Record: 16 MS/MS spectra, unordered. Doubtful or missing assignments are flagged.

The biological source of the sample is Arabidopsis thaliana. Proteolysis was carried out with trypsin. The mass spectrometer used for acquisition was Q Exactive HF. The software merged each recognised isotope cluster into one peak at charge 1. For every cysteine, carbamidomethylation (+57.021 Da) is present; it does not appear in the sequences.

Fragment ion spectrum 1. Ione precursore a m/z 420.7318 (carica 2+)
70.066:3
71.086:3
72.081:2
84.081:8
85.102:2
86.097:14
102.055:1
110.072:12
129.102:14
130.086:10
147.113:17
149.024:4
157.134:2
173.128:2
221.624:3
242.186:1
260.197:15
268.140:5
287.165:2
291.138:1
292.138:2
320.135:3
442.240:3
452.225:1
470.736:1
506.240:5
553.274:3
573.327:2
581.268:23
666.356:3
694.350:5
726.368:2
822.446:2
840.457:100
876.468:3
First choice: SLNHELK
Certainty: about even, 40%
Ion assignments: 840.457 is precursor; 581.268 is b5; 147.113 is y1; 260.197 is y2; 86.097 is immonium L/I; 129.102 is y1-18; 110.072 is immonium H; 130.086 is y1-17; 84.081 is immonium K-17; 694.350 is b6; 553.274 is a5; 666.356 is a6; 173.128 is a2; 452.225 is b4; 242.186 is y2-18; 102.055 is immonium E; 291.138 is b5^2

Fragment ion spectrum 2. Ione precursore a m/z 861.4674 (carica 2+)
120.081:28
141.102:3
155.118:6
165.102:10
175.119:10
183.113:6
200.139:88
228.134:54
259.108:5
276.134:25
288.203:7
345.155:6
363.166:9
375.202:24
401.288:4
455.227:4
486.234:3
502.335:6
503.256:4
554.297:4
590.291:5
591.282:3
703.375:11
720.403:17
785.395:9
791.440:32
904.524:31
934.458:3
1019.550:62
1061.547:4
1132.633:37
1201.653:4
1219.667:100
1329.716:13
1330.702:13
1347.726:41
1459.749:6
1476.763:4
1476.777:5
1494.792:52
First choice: no confident match

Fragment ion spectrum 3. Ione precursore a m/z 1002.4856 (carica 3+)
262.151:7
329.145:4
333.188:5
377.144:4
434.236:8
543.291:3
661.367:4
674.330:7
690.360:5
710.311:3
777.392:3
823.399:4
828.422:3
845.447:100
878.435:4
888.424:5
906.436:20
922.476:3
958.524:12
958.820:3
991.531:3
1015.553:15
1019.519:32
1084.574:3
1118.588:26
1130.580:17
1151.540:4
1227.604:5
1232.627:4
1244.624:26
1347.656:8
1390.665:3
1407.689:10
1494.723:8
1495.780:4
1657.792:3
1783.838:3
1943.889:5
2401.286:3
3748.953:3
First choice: unassigned

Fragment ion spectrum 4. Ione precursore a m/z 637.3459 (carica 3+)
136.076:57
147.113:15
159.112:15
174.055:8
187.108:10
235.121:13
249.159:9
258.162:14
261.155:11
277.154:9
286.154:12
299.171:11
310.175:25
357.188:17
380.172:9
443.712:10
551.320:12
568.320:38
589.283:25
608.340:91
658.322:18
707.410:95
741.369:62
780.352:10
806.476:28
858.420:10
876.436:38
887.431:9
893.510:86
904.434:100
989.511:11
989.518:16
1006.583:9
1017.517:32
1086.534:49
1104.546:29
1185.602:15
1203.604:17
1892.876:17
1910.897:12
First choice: not identified

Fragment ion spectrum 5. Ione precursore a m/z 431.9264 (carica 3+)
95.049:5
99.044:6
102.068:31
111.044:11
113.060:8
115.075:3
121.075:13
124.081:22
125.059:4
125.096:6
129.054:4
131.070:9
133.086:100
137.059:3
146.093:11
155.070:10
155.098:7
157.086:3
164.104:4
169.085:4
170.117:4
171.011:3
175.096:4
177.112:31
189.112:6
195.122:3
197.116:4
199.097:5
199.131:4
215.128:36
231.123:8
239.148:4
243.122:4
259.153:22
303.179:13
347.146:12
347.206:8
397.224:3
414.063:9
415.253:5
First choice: unknown

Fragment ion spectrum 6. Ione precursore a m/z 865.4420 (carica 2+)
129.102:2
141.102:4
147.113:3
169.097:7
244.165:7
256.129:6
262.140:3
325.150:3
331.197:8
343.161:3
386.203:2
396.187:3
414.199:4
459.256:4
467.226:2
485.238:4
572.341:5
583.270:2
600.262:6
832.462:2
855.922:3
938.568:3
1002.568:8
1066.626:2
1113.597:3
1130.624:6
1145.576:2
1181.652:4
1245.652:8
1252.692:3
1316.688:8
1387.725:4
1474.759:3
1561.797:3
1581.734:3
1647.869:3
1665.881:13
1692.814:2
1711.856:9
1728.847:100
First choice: unknown

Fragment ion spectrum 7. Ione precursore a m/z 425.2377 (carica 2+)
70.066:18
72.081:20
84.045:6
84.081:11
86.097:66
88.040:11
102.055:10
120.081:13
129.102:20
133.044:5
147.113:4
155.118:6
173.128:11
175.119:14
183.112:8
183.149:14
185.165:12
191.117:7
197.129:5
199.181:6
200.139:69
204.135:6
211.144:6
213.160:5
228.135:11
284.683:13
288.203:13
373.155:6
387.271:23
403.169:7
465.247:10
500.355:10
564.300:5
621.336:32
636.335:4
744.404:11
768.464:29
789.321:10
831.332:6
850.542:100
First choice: SKSCVIR
Certainty: about even, 40%
Other contenders: NIGVGGFGK as its M+1 isotope (less likely, 25%)
Another sequence also explains some of the peaks.
Ion assignments under the best match: 86.097 is immonium L/I; 387.271 is y3; 72.081 is immonium V; 175.119 is y1; 288.203 is y2; 84.081 is immonium K-17; 133.044 is immonium C(cam)

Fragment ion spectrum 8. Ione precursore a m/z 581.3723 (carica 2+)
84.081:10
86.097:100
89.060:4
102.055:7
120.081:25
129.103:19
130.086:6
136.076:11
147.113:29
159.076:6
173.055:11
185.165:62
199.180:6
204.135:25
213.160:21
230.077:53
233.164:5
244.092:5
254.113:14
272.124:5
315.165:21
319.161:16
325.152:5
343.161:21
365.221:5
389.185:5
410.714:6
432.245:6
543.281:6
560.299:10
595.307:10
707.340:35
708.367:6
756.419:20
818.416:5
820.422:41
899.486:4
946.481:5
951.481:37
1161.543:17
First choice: no peptide assigned

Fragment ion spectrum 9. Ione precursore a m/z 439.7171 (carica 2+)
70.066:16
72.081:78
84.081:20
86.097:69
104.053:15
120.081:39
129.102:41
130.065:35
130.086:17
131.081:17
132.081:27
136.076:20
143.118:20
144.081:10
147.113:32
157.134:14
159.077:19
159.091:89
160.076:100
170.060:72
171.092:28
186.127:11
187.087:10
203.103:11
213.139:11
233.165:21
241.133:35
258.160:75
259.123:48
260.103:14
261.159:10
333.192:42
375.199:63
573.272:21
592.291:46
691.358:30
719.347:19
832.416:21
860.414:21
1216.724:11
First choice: KM(ox)DLGGGGK
Certainty: about even, 40%
Ion assignments: 86.097 is immonium L/I; 375.199 is y5; 129.102 is y1-18; 147.113 is y1; 84.081 is immonium K-17; 130.086 is y1-17; 104.053 is immonium M; 261.159 is y3

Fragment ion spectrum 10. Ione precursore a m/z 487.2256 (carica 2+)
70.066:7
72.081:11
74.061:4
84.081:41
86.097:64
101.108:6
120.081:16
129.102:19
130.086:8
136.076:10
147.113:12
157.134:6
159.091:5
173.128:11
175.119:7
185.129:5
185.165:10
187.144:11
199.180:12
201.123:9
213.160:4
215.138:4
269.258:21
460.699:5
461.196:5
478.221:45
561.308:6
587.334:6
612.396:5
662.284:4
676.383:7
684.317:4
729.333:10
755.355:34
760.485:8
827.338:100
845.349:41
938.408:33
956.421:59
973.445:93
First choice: not identified

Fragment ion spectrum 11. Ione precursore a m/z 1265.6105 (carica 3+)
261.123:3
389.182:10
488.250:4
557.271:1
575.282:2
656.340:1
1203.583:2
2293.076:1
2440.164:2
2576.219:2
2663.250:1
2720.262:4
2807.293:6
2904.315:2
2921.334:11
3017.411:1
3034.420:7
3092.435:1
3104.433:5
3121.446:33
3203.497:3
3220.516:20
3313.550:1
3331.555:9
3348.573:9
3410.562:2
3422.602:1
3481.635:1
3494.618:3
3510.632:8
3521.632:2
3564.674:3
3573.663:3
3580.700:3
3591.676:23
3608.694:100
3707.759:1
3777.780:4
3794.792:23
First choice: unidentified

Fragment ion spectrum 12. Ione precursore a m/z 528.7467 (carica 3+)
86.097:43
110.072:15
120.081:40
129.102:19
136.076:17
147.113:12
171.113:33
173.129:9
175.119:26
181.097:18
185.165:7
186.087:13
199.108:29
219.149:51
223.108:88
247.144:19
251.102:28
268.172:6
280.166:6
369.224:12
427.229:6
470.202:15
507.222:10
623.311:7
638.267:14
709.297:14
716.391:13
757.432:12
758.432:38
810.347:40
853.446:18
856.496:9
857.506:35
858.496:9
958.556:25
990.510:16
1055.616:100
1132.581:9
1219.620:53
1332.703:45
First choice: unknown

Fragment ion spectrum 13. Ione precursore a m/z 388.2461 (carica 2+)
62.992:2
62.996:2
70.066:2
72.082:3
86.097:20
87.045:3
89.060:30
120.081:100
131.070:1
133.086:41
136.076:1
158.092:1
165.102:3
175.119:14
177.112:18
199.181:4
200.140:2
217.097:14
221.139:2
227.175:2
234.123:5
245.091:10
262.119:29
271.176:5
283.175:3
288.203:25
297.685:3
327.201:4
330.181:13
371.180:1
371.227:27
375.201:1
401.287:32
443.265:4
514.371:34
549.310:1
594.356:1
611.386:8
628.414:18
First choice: GLGFLIR
Certainty: less likely, 35%
Ion assignments: 120.081 is immonium F; 401.287 is y3; 288.203 is y2; 86.097 is immonium L/I; 175.119 is y1; 271.176 is y2-17; 199.181 is int. LI-28; 200.140 is a3; 227.175 is int. LI; 375.201 is b4; 158.092 is y1-17

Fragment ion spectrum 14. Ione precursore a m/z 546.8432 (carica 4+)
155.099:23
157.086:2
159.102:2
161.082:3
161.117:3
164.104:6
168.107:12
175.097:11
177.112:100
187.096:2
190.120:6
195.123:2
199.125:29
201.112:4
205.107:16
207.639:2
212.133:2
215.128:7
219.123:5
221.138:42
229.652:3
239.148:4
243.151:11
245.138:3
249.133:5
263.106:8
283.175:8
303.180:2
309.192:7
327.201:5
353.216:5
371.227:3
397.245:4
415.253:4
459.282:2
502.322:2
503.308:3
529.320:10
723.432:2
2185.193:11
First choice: no confident match

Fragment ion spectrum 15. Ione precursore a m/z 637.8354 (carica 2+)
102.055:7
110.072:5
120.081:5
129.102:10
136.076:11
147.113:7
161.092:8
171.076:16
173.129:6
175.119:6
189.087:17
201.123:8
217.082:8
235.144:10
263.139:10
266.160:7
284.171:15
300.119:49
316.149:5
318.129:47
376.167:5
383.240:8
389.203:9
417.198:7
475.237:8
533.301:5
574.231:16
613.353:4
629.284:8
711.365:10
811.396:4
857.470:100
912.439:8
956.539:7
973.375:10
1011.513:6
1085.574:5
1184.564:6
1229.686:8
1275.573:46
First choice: TDANGALVDISAK
Certainty: about even, 55%
Ion assignments: 189.087 is a2; 129.102 is y1-18; 201.123 is y2-17; 217.082 is b2; 147.113 is y1; 533.301 is y5

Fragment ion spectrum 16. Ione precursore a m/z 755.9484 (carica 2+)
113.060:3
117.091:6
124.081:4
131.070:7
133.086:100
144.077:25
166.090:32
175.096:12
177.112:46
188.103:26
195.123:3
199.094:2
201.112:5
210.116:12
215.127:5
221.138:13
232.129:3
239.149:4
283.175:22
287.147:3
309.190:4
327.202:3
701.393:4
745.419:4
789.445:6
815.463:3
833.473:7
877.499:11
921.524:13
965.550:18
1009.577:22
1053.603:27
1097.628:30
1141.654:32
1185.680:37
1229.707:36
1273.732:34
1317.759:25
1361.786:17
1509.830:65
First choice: unknown